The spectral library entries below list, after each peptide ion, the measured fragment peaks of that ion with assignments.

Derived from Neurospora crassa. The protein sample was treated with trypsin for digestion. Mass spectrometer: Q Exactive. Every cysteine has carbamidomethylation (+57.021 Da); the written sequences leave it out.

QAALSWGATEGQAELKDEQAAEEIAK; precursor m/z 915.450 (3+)
101.072 (Intensität 213) (a(1))
110.072 (Intensität 172)
120.081 (Intensität 70)
129.103 (Intensität 651) (y(1)-18)
130.087 (Intensität 235) (y(1)-17)
136.076 (Intensität 134)
147.113 (Intensität 393) (y(1))
154.097 (Intensität 140)
155.082 (Intensität 412) (int AT-18)
159.092 (Intensität 348) (immonium W)
172.108 (Intensität 379) (a(2))
173.092 (Intensität 76) (int AT)
175.120 (Intensität 340)
182.093 (Intensität 256) (b(2)-18)
183.077 (Intensität 199) (b(2)-17)
183.113 (Intensität 166)
186.088 (Intensität 71) (int GQ)
200.103 (Intensität 999) (b(2))
201.087 (Intensität 71) (int AE)
201.124 (Intensität 164) (y(2)-17)
212.103 (Intensität 111)
218.151 (Intensität 460) (y(2))
221.093 (Intensität 185)
246.124 (Intensität 78) (int SW-28)
253.130 (Intensität 346) (b(3)-18)
254.114 (Intensität 394) (b(3)-17)
271.141 (Intensität 957) (b(3))
274.118 (Intensität 70) (int SW)
313.151 (Intensität 162)
331.235 (Intensität 225) (y(3))
334.177 (Intensität 221)
338.219 (Intensität 78)
339.202 (Intensität 236)
340.162 (Intensität 68)
366.215 (Intensität 239) (b(4)-18)
367.199 (Intensität 187) (b(4)-17)
384.223 (Intensität 77) (b(4))
416.262 (Intensität 177)
435.232 (Intensität 71)
436.218 (Intensität 177)
454.233 (Intensität 317) (b(5)-17)
460.277 (Intensität 266) (y(4))
486.255 (Intensität 68) (int ELKD)
589.320 (Intensität 141) (y(5))
622.299 (Intensität 72)
660.359 (Intensität 235) (y(6))
731.388 (Intensität 168) (y(7))
799.423 (Intensität 179)
865.428 (Intensität 183) (y(16)^2)
980.465 (Intensität 156) (y(18)^2)
988.492 (Intensität 124) (y(9))
1014.474 (Intensität 130)
1016.483 (Intensität 125)
1037.535 (Intensität 71)
1044.507 (Intensität 349) (y(20)^2)
1103.520 (Intensität 369) (y(10))
1181.057 (Intensität 137) (y(22)^2)
1231.613 (Intensität 235) (y(11))
1301.541 (Intensität 126)
1344.669 (Intensität 181)
1382.598 (Intensität 115)
1473.758 (Intensität 119) (y(13))
1474.733 (Intensität 75)
1544.752 (Intensität 72) (y(14))
Chance of being right: 99%

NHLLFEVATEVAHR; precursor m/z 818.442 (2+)
101.072 (Intensität 59)
110.072 (Intensität 261) (immonium H)
120.082 (Intensität 194) (immonium F)
129.103 (Intensität 133)
136.076 (Intensität 168)
143.118 (Intensität 72) (int VA-28)
147.113 (Intensität 84)
171.113 (Intensität 117) (int VA)
172.113 (Intensität 126)
175.120 (Intensität 290) (y(1))
182.097 (Intensität 58)
185.165 (Intensität 76)
199.124 (Intensität 97)
213.160 (Intensität 86)
221.093 (Intensität 239)
224.114 (Intensität 61) (a(2))
225.124 (Intensität 81)
228.135 (Intensität 64)
235.083 (Intensität 477) (b(2)-17)
242.150 (Intensität 479)
251.151 (Intensität 78) (int HL)
252.110 (Intensität 999) (b(2))
254.150 (Intensität 57)
270.182 (Intensität 161)
271.179 (Intensität 74)
282.145 (Intensität 78)
299.172 (Intensität 826)
308.124 (Intensität 344)
312.209 (Intensität 300)
340.203 (Intensität 133)
347.183 (Intensität 134) (b(3)-18)
348.165 (Intensität 183) (b(3)-17)
353.220 (Intensität 103)
365.194 (Intensität 628) (b(3))
367.234 (Intensität 85)
368.194 (Intensität 64)
381.214 (Intensität 88)
384.261 (Intensität 331)
398.242 (Intensität 169)
407.192 (Intensität 56)
412.256 (Intensität 152)
416.213 (Intensität 80)
461.250 (Intensität 57) (b(4)-17)
466.302 (Intensität 59)
478.278 (Intensität 124) (b(4))
482.284 (Intensität 71) (y(4))
689.353 (Intensität 66)
702.400 (Intensität 114)
703.398 (Intensität 134)
754.383 (Intensität 63) (b(6))
783.414 (Intensität 147) (y(7))
845.487 (Intensität 55)
859.474 (Intensität 127)
882.478 (Intensität 208) (y(8))
974.501 (Intensität 128)
975.475 (Intensität 67)
1011.529 (Intensität 162) (y(9))
1012.510 (Intensität 67)
1073.547 (Intensität 73)
1158.595 (Intensität 350) (y(10))
1182.562 (Intensität 78)
1271.682 (Intensität 288) (y(11))
1384.754 (Intensität 143) (y(12))
1385.735 (Intensität 72)
Chance of being right: 90%

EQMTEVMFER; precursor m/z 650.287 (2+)
102.056 (Intensität 124) (a(1))
104.053 (Intensität 138) (immonium M)
110.072 (Intensität 123)
112.087 (Intensität 59) (immonium R-17)
116.071 (Intensität 292)
120.081 (Intensität 161) (immonium F)
129.066 (Intensität 221)
129.103 (Intensität 390)
130.087 (Intensität 89)
133.043 (Intensität 64)
136.076 (Intensität 511)
141.102 (Intensität 82)
147.077 (Intensität 59)
147.113 (Intensität 156)
155.118 (Intensität 108)
158.093 (Intensität 62) (y(1)-17)
170.118 (Intensität 82)
175.120 (Intensität 341) (y(1))
183.113 (Intensität 296)
186.088 (Intensität 76)
186.124 (Intensität 61)
197.129 (Intensität 67)
200.140 (Intensität 523)
201.124 (Intensität 63)
204.135 (Intensität 339)
212.103 (Intensität 84)
215.140 (Intensität 877)
219.114 (Intensität 180)
223.108 (Intensität 105)
227.103 (Intensität 95)
228.135 (Intensität 170)
229.116 (Intensität 68)
231.098 (Intensität 58)
240.098 (Intensität 227) (b(2)-18)
243.134 (Intensität 549)
249.161 (Intensität 150)
258.108 (Intensität 104) (b(2))
267.117 (Intensität 103)
287.137 (Intensität 62) (y(2)-17)
299.140 (Intensität 61)
299.172 (Intensität 111)
315.166 (Intensität 76)
327.134 (Intensität 65)
333.178 (Intensität 64)
343.163 (Intensität 145)
371.233 (Intensität 71)
391.199 (Intensität 65)
412.219 (Intensität 76)
414.199 (Intensität 182)
430.231 (Intensität 999)
431.229 (Intensität 165)
451.232 (Intensität 74) (y(3))
513.268 (Intensität 64)
533.295 (Intensität 74)
582.271 (Intensität 145) (y(4))
634.347 (Intensität 101)
640.844 (Intensität 63)
681.341 (Intensität 198) (y(5))
747.430 (Intensität 90)
810.382 (Intensität 120) (y(6))
911.431 (Intensität 196) (y(7))
1005.473 (Intensität 95)
1042.470 (Intensität 152) (y(8))
1073.545 (Intensität 78)
Chance of being right: 99%